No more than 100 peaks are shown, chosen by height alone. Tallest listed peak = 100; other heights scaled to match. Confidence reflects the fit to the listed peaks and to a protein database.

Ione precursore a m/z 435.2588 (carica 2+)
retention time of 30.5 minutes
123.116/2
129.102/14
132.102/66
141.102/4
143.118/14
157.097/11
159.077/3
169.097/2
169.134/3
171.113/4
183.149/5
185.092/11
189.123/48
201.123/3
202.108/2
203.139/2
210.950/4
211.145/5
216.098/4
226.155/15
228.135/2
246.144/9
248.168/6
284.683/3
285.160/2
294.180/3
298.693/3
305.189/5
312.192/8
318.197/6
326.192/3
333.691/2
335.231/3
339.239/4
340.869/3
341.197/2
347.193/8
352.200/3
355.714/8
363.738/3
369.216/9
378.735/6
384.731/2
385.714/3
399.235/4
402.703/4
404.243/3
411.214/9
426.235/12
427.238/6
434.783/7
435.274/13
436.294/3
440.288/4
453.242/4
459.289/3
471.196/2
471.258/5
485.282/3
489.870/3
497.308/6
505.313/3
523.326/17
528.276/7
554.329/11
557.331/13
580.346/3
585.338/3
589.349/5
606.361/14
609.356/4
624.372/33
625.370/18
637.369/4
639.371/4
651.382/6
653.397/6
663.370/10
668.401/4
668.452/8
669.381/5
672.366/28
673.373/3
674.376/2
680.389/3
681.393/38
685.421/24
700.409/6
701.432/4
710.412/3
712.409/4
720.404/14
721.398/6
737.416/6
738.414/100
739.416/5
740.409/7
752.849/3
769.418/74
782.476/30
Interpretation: SPKPITGGL
Chance of being right: 99%
Elemental formula: C39H68N10O12
Calculated mass: 868.5018 Da
Precursor error: +1.4 ppm
Matched intensity: 59%
Bond coverage: 7 of 8
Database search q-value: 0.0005
From protein: YEATS domain-containing protein 2 (YEATS2, Q9ULM3)
Location: 575-583
Species: Homo sapiens
Order not shown by the fragments: P4-I5
Explained peaks: y1 at 132.102, a2 at 157.097, TG internal at 159.077, y2-H2O at 171.113, PI-CO internal at 183.149, b2 at 185.092, y2 at 189.123, PI internal at 211.145, TGG internal at 216.098, PK internal at 226.155, y3-H2O at 228.135, y3 at 246.144, PIT-H2O internal at 294.180, PIT internal at 312.192, KPI internal at 339.239, b7²⁺ at 341.197, y4 at 347.193, PITG internal at 369.216, PITGG internal at 426.235, PITGG internal+i at 427.238, PKPI internal at 436.294, KPIT internal at 440.288, b5-H2O at 505.313, b5 at 523.326, y6 at 557.331, b6-H2O at 606.361, b6 at 624.372, b6+i at 625.370, a7 at 653.397, y7-NH3 at 668.401, b7 at 681.393, y7 at 685.421, b8-H2O at 720.404, b8 at 738.414, b8+i at 739.416, y8 at 782.476

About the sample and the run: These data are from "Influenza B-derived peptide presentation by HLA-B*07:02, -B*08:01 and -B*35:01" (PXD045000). The sample is from Homo sapiens. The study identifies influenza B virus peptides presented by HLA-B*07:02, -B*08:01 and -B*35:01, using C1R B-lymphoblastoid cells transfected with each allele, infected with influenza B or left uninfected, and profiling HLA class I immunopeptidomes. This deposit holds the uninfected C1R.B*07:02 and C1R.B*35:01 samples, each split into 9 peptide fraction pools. Sample preparation did not include digestion with a protease. The measurements were made on Q Exactive.